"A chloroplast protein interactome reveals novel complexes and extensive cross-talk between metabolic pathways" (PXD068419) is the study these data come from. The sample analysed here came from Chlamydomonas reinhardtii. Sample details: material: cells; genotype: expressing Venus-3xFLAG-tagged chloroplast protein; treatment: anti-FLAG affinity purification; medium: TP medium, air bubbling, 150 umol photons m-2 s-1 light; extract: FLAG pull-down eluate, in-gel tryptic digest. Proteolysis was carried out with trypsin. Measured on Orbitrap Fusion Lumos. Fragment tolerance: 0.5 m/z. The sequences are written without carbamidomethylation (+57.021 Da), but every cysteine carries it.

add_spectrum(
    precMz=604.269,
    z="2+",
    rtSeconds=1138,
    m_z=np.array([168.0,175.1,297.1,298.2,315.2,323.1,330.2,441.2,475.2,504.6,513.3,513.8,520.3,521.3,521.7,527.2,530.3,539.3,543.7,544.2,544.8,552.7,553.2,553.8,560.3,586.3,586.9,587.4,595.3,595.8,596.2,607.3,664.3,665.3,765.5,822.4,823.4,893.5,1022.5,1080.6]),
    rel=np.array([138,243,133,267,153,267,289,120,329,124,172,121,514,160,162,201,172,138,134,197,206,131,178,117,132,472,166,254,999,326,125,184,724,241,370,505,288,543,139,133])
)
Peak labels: {"y1 +R": 175.1, "y6": 520.3, "y7 +S": 607.3, "y8 +G": 664.3, "y9 +T": 765.5, "y10 +G": 822.4, "y11 +A": 893.5, "y12 +E": 1022.5, "b3 +QGE": 315.2, "b6 +AGT": 544.2, "b2-18": 168.0, "b3-18": 297.1, "b3-17": 298.2, "b6-17": 527.2, "precursor-18^2": 595.3, "y6 M+1": 521.3, "y8 M+1": 665.3, "y10 M+1": 823.4}
Potential peptides:
* QGEAGTGSGSGSGR (high)
Elemental formula: C44H74N18O22
Intensity explained: 58%
Bonds covered: 8 of 13
Taxon: Chlamydomonas reinhardtii
Measured neutral mass: 1206.523 Da
Residues the ladder does not order: Q1-G2, G9-G13